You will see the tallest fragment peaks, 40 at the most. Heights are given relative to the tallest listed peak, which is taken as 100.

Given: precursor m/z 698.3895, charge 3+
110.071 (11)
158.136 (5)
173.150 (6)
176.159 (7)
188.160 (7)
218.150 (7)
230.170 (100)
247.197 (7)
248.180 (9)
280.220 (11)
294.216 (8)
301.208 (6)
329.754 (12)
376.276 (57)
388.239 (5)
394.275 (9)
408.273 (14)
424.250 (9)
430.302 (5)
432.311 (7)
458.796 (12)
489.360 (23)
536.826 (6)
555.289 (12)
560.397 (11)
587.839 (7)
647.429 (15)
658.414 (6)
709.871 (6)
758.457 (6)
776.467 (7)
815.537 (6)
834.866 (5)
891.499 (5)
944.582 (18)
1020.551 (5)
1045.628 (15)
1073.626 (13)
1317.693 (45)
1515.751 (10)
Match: [+229.1629]-K[+229.1629]VEEEEDESALK[+229.1629] [high, 99%]
Precursor mass error: -2.0 ppm; Matched intensity: 66%; Bonds covered: 10 of 11; Protein match: DNA replication licensing factor MCM6 (MCM6, Q14566); Protein positions: 733-744; Measured neutral mass: 2092.147 Da
Fragment matches: 230.170 (cleaved tag), 294.216 (b1^2), 376.276 (y1), 408.273 (b3^2), 489.360 (y2), 560.397 (y3), 647.429 (y4), 758.457 (y5-18), 776.467 (y5), 815.537 (b3), 891.499 (y6), 944.582 (b4), 1045.628 (a5), 1073.626 (b5), 1317.693 (b7), 1515.751 (b9-18)

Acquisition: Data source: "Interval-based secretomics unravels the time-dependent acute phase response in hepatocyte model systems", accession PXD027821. The sample is from Homo sapiens. The sample: material: secretome (cell culture supernatant). The proteins underwent trypsin digestion. Data were collected on Q Exactive.